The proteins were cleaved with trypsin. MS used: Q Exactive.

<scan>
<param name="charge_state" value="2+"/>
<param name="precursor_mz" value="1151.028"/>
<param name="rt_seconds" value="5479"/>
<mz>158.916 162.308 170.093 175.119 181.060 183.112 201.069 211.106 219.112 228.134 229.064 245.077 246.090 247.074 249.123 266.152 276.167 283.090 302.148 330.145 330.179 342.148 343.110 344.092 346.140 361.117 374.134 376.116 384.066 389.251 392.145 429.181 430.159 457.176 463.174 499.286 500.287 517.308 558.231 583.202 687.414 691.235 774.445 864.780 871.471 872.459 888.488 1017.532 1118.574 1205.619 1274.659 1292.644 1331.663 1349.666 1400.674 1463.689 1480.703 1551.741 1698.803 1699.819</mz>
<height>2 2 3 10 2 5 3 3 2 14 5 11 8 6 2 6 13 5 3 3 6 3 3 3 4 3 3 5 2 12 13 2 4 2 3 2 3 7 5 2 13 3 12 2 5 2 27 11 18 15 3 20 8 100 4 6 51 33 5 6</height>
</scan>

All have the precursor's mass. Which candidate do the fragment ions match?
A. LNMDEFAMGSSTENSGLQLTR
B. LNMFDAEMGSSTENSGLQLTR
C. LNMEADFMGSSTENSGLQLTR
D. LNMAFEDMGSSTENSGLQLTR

LNMDEFAMGSSTENSGLQLTR, labeled A. Matches among the b and y ions: 16 for A, 14 for B, 14 for C and 14 for D.

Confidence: near certain, 99%
Annotation: 175.119 y1; 276.167 y2; 389.251 y3; 517.308 y4; 687.414 y6; 774.445 y7; 888.488 y8; 1017.532 y9; 1118.574 y10; 1205.619 y11; 1292.644 y12; 1349.666 y13; 1480.703 y14; 1551.741 y15; 1698.803 y16; 228.134 b2; 500.287 y4-NH3; 1331.663 y13-H2O; 1463.689 y14-NH3; 211.106 b2-NH3; 342.148 b3-NH3; 457.176 b4-NH3; 219.112 int. FA; 245.077 int. DE; 246.090 int. NM; 247.074 int. MD; 361.117 int. NMD; 374.134 int. DEF-H2O; 376.116 int. MDE; 392.145 int. DEF; 1699.819 y16 M+1